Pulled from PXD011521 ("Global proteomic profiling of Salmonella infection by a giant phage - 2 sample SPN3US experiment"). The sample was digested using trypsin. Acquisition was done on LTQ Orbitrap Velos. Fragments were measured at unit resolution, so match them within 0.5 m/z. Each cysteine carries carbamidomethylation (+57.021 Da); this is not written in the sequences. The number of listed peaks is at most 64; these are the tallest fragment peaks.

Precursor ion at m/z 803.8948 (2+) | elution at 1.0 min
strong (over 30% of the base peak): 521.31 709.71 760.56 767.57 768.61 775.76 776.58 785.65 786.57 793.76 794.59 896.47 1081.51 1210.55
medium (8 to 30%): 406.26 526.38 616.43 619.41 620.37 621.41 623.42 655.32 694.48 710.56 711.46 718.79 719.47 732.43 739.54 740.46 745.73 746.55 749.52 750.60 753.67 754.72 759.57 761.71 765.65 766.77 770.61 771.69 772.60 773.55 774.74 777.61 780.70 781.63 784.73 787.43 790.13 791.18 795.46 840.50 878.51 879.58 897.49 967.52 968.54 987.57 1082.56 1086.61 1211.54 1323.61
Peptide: VALIENAEFVDGSDK
Match probability: 0.99
Elemental formula: C70H111N17O26; Calculated mass: 1605.7886 Da; Explained intensity: 40%; Cleavages seen: 9 of 14; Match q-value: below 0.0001; Order not shown by the fragments: V1-L3, G12-K15
Peak annotations:
767.57  y7
1210.55  y11
794.59  parent-H2O++
1081.51  y10
896.47  y8
521.31  y5
768.61  y7 iso1
620.37  y6
1211.54  y11 iso1
967.52  y9
1323.61  y12
694.48  b7-NH3
1086.61  b10
878.51  y8-H2O
1082.56  y10 iso1
897.49  y8 iso1
526.38  b5
840.50  b8
406.26  y4
987.57  b9
623.42  b6-NH3
621.41  y6 iso1
968.54  y9 iso1
879.58  y8-H2O iso1